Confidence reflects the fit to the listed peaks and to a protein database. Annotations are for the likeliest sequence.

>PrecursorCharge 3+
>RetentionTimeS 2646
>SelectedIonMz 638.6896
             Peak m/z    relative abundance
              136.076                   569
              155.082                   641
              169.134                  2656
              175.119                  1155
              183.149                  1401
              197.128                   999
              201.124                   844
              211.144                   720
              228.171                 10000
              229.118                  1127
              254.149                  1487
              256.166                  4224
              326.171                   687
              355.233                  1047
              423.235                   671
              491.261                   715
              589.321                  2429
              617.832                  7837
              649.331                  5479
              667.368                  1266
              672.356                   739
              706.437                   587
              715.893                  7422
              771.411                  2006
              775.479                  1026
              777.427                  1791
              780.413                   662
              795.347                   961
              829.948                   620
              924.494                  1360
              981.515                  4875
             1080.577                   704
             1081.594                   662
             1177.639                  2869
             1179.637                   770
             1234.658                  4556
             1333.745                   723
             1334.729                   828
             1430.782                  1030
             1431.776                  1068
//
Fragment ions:
175.12: y1
423.24: y3
649.33: y5
777.43: y6
924.49: y7
981.52: y8
491.26: y8 2+
1080.58: y9
1177.64: y10
589.32: y10 2+
1234.66: y11
617.83: y11 2+
667.37: y12 2+
1430.78: y13
715.89: y13 2+
780.41: y14 2+
829.95: y15 2+
256.17: b2
355.23: b3
771.41: y14-H2O 2+
228.17: a2
155.08: int(GP)
169.13: int(PV-CO)
197.13: int(PV)
201.12: int(VE-CO)
229.12: int(VE)
254.15: int(PVG)
326.17: int(VEP)
1431.78: y13 13C
Shortlist:
1. [Carbamidomethyl]-VVVEPVGPVGFKPETFR	0.60
Observed mass: 1913.047 Da

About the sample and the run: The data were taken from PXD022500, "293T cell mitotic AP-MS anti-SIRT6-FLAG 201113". Origin (species): Homo sapiens. Recorded for this sample: strain: HEK293T; material: cells; treatment: paclitaxel (mitotic arrest); time: mitosis; medium: DMEM with 10% fetal bovine serum; extract: anti-FLAG immunoprecipitation, in-gel digest. Enzyme: trypsin. Spectra from Q Exactive HF, fragmentation method HCD.